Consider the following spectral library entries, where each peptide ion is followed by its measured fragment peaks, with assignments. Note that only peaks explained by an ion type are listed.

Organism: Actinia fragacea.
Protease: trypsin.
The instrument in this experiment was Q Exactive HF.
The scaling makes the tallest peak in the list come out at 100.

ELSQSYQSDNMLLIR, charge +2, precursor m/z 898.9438
101.071	36	imm Q
104.053	17	imm M
136.075	38	imm Y
175.119	55	y1
198.087	26	SQ-H2O internal
215.139	51	a2
216.098	71	SQ internal
225.123	24	b2-H2O
243.133	41	b2
288.202	41	y2
311.171	26	LSQ-H2O internal
312.154	18	b3-H2O
329.181	29	LSQ internal
361.152	27	QSY-H2O internal
379.160	21	QSY internal
401.285	48	y3
440.213	26	b4-H2O
514.369	29	y4
527.245	16	b5-H2O
759.450	51	y6
874.479	29	y7
961.511	100	y8
1072.546	29	y9-NH3
1089.570	84	y9
1252.633	79	y10
1339.669	91	y11
1554.746	21	y13
Chance of being right: 99%

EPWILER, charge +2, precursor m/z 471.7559
102.055	4	a1
159.091	76	imm W
175.119	39	y1
199.107	6	a2
209.092	38	b2-H2O
215.139	8	LE-CO internal
243.134	8	LE internal
272.175	38	WI-CO internal
284.139	4	PW internal
287.135	4	y2-NH3
300.170	4	WI internal
304.161	30	y2
350.194	11	y5-NH3++
395.170	47	b3-H2O
400.218	5	y3-NH3
407.233	5	y6++
417.244	100	y3
530.328	69	y4
716.407	64	y5
Chance of being right: 99%

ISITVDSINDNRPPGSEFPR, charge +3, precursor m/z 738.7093
120.081	11	imm F
173.128	41	a2
187.144	12	IT-CO internal
197.128	9	IT-H2O internal
201.123	48	b2
215.139	12	IT internal
284.161	10	SIT-H2O internal
296.196	19	b3-H2O
302.134	23	VDS internal
302.171	9	SIT internal
397.244	11	b4-H2O
419.239	9	y3
578.795	48	y10++
618.293	15	y5-NH3
693.330	18	y12++
749.869	15	y13++
793.387	66	y14++
842.390	10	y15-NH3++
850.901	78	y15++
886.438	23	y8
900.437	51	y16++
900.936	63	y16++ isotope
942.446	11	y17-NH3++
950.958	100	y17++
1007.503	25	y18++
1008.002	35	y18++ isotope
1042.503	12	y19-NH3++
1051.014	36	y19++
Chance of being right: 99%

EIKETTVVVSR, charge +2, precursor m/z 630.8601
102.055	8	a1
175.118	12	y1
215.138	39	a2
240.133	11	KE-H2O internal
242.185	8	IK internal
258.143	6	KE internal
262.150	8	y2
353.216	7	b3-H2O
361.218	9	y3
371.227	8	b3
460.285	20	y4
482.257	22	b4-H2O
500.269	11	b4
509.795	55	y9++
559.353	13	y5
621.852	47	precursor-H2O++
660.400	28	y6
761.446	84	y7
872.481	8	y8-H2O
890.490	100	y8
1018.582	33	y9
Chance of being right: 99%

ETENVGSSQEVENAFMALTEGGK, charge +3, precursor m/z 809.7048
102.055	32	a1
120.081	67	imm F
129.102	12	y1-H2O
213.086	24	b2-H2O
216.097	15	SQ internal
226.082	20	EN-H2O internal
229.118	12	EV internal
231.097	14	b2
244.092	31	EN internal
261.155	42	y3
342.129	15	b3-H2O
343.161	14	ENV internal
345.139	13	TEN internal
372.186	12	y4-H2O
390.198	29	y4
456.170	29	b4-H2O
474.181	14	b4
491.245	70	y5
555.239	43	b5-H2O
573.250	41	b5
604.327	44	y6
675.366	80	y7
699.289	12	b7-H2O
717.301	15	b7
806.406	100	y8
953.472	99	y9
1024.509	31	y10
1061.434	23	b10
1138.550	38	y11
1267.597	37	y12
Chance of being right: 99%

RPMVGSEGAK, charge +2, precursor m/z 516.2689
102.055	13	imm E
112.087	10	imm R-NH3
129.102	100	y1-H2O
130.086	62	y1-NH3
147.112	94	y1
200.138	9	y2-H2O
217.081	7	SE internal
218.149	26	y2
275.170	41	y3
507.262	21	precursor-H2O++
507.756	32	precursor-NH3++
541.290	9	b5
548.265	8	y6
628.318	12	b6
647.335	7	y7
729.370	20	a7
757.362	36	b7
786.390	14	a8
814.383	64	b8
857.425	77	a9
875.424	20	y9
885.420	54	b9
Chance of being right: 99%